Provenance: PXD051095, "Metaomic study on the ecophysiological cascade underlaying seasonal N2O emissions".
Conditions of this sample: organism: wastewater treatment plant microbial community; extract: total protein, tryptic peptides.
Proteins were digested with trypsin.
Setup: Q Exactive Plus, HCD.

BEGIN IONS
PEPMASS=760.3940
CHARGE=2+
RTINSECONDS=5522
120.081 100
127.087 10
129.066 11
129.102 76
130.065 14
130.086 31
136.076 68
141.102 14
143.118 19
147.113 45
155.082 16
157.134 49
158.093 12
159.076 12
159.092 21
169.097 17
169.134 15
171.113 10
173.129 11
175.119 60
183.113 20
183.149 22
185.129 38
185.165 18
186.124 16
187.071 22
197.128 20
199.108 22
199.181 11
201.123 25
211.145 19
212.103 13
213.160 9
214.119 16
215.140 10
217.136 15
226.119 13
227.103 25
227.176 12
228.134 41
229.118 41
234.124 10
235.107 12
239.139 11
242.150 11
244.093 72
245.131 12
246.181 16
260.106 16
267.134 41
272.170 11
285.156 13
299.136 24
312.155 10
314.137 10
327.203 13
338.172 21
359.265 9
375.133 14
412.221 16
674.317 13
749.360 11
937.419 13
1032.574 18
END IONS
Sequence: IDAGMPESFNVLVK [probable]
Modified residues: none; Formula: C68H110N16O21S; Monoisotopic mass: 1518.7752 Da; Precursor error: -1.2 ppm; Bonds covered: 5 of 13; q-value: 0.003; Precursor neutral mass: 1518.773 Da; Residues the ladder does not order: I1-D2, A3-M5, P6-V11
Peak identities:
y1: 147.113
y2: 246.181
y3: 359.265
y9: 1032.574
b2: 229.118
y1-H2O: 129.102
y1-NH3: 130.086
a2: 201.123
immonium F: 120.081